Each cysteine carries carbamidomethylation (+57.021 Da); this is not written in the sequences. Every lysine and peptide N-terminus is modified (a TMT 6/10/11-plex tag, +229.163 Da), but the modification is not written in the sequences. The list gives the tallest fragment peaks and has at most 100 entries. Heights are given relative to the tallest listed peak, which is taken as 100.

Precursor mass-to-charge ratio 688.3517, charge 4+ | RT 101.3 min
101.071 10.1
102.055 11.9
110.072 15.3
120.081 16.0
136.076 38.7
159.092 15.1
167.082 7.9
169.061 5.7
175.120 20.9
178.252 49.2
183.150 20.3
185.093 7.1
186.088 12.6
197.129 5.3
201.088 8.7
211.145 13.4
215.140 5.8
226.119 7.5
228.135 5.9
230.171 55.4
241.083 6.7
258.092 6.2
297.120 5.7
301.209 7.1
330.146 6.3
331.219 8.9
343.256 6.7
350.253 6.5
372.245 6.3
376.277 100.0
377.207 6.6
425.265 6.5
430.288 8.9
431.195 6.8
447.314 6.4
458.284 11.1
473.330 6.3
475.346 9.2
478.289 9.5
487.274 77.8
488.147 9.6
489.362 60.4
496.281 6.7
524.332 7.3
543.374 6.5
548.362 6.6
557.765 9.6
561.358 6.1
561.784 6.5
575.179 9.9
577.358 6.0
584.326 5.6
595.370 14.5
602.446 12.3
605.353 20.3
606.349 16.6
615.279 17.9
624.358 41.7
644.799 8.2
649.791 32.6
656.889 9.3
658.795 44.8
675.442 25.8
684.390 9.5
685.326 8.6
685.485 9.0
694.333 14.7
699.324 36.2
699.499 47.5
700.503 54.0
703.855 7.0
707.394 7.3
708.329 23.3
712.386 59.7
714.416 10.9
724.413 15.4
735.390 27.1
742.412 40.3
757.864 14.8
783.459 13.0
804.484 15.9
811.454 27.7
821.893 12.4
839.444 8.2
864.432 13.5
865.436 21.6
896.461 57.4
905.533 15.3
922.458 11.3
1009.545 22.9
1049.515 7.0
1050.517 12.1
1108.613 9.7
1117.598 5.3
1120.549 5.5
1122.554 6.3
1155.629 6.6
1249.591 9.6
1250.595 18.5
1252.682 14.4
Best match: DIFHPCDDSVVQVIGDEAVLHR
ID confidence: 99%
Next best: nothing close
Modified residues: only the fixed ones | Error: +2.9 ppm | Matched intensity: 34% | Cleavages seen: 17 of 21 | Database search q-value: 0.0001 | Protein match: Carbamoyltransferase (Dhaf_3636, B8FQW6) | Protein positions: 355-376 | Taxon: Desulfitobacterium hafniense | Neutral mass: 2749.378 Da | Residues whose order the peaks leave open: D1-I2, P5-D7, L20-H21
Peak annotations:
896.461: y8
230.171: whole tag
658.795: b9^2+
742.412: b4
699.324: b10-H2O^2+
649.791: b9-H2O^2+
708.329: b10^2+
1009.545: y9
175.120: y1
605.353: b3
615.279: b8^2+
120.081: immonium F
724.413: y6
110.072: immonium H
757.864: b11^2+
595.370: y5
821.893: b12^2+
102.055: immonium E
458.284: b2
714.416: a4
101.071: immonium Q
575.179: PCDDS internal
1108.613: y10
557.765: b7^2+
488.147: PCDD internal
430.288: a2
839.444: y7
524.332: y4
425.265: y3
577.358: a3
Likely interfering peptide: AADPQVPSYTEWLK, charge 3, m/z 688.38; its peaks: b2 372.245, y1 376.277, b3 487.274, y2 489.362, b4 584.326, y3 675.442, b5 712.386, y4 804.484, b6 811.454, y5 905.533, y7 1155.629, y8 1252.682

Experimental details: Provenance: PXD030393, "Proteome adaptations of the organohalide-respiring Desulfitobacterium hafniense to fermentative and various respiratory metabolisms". Material from Desulfitobacterium hafniense DCB-2 was analysed. Experimental condition: strain: DCB-2; material: cells; extract: OFF-Gel peptide fraction; fraction: 01. Protease used: trypsin. Data were collected with HCD fragmentation on Orbitrap Fusion Lumos.